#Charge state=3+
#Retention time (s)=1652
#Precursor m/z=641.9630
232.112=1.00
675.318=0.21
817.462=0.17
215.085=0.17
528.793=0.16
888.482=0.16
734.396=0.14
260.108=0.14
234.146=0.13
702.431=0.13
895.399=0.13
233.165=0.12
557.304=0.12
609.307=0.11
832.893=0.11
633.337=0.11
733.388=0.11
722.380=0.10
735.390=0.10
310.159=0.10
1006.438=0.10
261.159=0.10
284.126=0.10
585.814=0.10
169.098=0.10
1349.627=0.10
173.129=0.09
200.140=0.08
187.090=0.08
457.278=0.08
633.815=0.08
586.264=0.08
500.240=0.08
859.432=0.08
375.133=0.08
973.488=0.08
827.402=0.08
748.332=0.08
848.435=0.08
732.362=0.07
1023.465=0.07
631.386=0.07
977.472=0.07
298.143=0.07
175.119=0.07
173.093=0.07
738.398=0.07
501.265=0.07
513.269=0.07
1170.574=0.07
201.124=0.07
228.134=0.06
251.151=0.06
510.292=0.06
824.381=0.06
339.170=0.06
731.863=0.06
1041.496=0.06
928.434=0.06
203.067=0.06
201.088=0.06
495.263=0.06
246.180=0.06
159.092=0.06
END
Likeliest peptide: C[+57.0215]VDSLGGDFNHINNFSK [confident]
Formula: C82H122N24O28S | Calculated monoisotopic mass: 1922.8581 Da | Precursor error: +4.7 ppm | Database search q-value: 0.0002 | Order not shown by the fragments: C1-V2, G6-F9, N14-F15, S16-K17
Peaks accounted for: 228.13 = LGG internal | 232.11 = a2 | 234.15 = y2 | 260.11 = b2 | 375.13 = b3 | 495.26 = y4 | 609.31 = y5 | 675.32 = y12++ | 722.38 = y6 | 731.86 = y13++ | 732.36 = y13++ isotope | 824.38 = y15-NH3++ | 832.89 = y15++ | 859.43 = y7 | 973.49 = y8 | 1349.63 = y12

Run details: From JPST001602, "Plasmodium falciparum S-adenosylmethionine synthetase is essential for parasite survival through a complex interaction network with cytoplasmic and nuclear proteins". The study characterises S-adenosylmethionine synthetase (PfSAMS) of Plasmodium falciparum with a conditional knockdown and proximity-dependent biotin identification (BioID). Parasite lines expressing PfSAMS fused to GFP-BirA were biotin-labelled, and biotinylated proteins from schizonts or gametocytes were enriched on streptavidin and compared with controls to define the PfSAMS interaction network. Sample details: organism: Plasmodium falciparum; strain: NF54; extract: streptavidin pull-down of biotinylated proteins; method: nanoLC-MS/MS Orbitrap Exploris 480 DDA positive mode. Digestion: trypsin. Ion dissociation was performed by HCD.